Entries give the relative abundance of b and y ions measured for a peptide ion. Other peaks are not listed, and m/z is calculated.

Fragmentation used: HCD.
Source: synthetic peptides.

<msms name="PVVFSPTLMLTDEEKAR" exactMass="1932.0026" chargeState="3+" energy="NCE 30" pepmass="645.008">
<mz>175.119 197.128 296.197 481.251 503.294 530.297 627.350 632.336 702.364 728.398 745.880 747.363 819.414 841.482 848.411 868.948 918.482 961.495 972.522 1092.535 1205.620 1403.720</mz>
<height>80 809 300 80 70 140 140 160 999 140 639 250 559 180 619 729 190 519 130 370 100 100</height>
<ion>"y1" "b2" "b3" "y8²⁺" "y4" "b5" "b6" "y5" "y12²⁺" "b7" "y13²⁺" "y6" "y14²⁺" "b8" "y7" "y15²⁺" "y16²⁺" "y8" "b9" "y9" "y10" "y12"</ion>
</msms>

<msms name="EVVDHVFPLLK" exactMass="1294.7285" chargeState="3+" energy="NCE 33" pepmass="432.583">
<mz>147.113 187.144 229.118 235.670 260.197 373.281 427.268 470.334 484.782 534.316 580.273 617.402 679.341 716.471 826.409 853.529</mz>
<height>999 110 30 210 859 210 440 819 410 240 110 500 40 270 40 40</height>
<ion>"y1" "y3²⁺" "b2" "y4²⁺" "y2" "y3" "y7²⁺" "y4" "y8²⁺" "y9²⁺" "b5" "y5" "b6" "y6" "b7" "y7"</ion>
</msms>

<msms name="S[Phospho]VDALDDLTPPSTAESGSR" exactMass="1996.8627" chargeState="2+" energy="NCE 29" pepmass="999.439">
<mz>175.119 382.101 406.204 453.138 494.738 535.247 566.222 606.284 707.332 891.417 988.469 1089.517 1202.601 1317.628 1392.593 1432.655 1545.739</mz>
<height>10 50 20 50 30 10 20 20 20 40 999 180 50 30 10 70 20</height>
<ion>"y1" "b3" "y4" "b4" "y10²⁺" "y5" "b5" "y6" "y7" "y9" "y10" "y11" "y12" "y13" "b13" "y14" "y15"</ion>
</msms>